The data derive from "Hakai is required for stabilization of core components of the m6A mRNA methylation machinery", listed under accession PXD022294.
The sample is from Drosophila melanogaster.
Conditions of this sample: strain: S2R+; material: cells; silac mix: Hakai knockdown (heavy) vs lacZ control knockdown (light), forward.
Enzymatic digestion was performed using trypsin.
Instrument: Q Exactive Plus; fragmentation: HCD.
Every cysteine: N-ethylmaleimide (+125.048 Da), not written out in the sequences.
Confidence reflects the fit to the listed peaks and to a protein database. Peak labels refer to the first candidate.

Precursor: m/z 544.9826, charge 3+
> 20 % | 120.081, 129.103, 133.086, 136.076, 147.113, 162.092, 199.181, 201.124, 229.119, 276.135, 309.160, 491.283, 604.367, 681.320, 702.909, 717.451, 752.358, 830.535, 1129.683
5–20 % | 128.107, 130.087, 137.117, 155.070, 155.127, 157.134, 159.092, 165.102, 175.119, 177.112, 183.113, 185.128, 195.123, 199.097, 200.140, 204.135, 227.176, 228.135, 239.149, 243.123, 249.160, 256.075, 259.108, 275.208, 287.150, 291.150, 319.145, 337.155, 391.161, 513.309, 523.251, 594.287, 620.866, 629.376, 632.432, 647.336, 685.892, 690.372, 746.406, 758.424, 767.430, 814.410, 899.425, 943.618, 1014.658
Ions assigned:
147.113: y1
275.208: y2
491.283: y4
604.367: y5
717.451: y6
830.535: y7
943.618: y8
1014.658: y9
1129.683: y10
629.376: y11^2
702.909: y12^2
767.430: y13^2
229.119: b2
129.103: y1-18
130.087: y1-17
620.866: y11-17^2
758.424: y13-18^2
201.124: a2
157.134: internal AL-28
185.128: internal AL
199.181: internal LL-28
227.176: internal LL
276.135: internal FQ
391.161: internal FQD
120.081: immonium F
Candidate sequences:
1) VEFQDALLLLSEKK (near certain, 99%)
Monoisotopic mass: 1631.9134 Da
Error: +7.7 ppm
Matched intensity: 54%
Bond coverage: 12 of 13
Taxon: Drosophila melanogaster
Measured neutral mass: 1631.926 Da
Order taken from the database: S11-E12